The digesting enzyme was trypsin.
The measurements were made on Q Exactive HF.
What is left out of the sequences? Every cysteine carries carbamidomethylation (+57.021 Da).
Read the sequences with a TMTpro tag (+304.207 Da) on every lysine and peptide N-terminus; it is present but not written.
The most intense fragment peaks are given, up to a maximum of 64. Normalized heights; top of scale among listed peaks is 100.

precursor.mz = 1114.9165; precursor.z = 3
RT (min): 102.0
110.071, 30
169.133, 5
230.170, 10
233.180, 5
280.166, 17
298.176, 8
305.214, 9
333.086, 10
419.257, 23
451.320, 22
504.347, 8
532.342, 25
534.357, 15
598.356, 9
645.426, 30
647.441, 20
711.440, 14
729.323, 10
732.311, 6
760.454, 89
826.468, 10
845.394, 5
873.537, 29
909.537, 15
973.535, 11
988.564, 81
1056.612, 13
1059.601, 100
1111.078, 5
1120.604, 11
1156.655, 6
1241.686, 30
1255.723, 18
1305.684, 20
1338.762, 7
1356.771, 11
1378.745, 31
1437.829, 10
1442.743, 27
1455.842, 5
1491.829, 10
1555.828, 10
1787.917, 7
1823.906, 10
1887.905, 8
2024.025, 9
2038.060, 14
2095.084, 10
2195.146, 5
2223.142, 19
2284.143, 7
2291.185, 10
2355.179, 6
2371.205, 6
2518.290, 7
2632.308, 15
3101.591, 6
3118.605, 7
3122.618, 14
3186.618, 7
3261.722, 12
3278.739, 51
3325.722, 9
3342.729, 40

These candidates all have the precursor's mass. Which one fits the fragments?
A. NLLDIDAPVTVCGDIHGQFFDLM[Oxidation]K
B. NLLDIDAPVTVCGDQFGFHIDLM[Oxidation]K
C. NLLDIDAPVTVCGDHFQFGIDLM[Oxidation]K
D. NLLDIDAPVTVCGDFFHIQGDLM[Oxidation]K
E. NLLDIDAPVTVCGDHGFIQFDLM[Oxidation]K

NLLDIDAPVTVCGDIHGQFFDLM[Oxidation]K, labeled A. The number of matched b and y ions is 28 for A, 21 for B, 21 for C, 21 for D and 22 for E.

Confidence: 0.99
Annotation: 110.07 imm H, 280.17 internal PVT-H2O, 298.18 internal PVT, 305.21 whole tag, 333.09 internal CGD, 419.26 b1, 451.32 y1, 504.35 a2, 532.34 b2, 534.36 y2-CH4SO, 598.36 y2, 645.43 b3, 647.44 y3-CH4SO, 711.44 y3, 760.45 b4, 826.47 y4, 873.54 b5, 909.54 y5-CH4SO, 973.54 y5, 988.56 b6, 1056.61 y6-CH4SO, 1059.60 b7, 1120.60 y6, 1156.66 b8, 1241.69 y8-CH4SO, 1255.72 b9, 1305.68 y8, 1338.76 b10-H2O, 1356.77 b10, 1378.75 y9-CH4SO, 1437.83 b11-H2O, 1442.74 y9, 1455.84 b11, 1491.83 y10-CH4SO, 1555.83 y10, 1787.92 b14, 1823.91 y13-CH4SO, 1887.91 y13, 2024.03 y15-CH4SO, 2038.06 b16, 2095.08 b17, 2195.15 a18, 2223.14 b18, 2284.14 y17, 2291.19 y18-CH4SO, 2355.18 y18, 2632.31 b21, 3342.73 p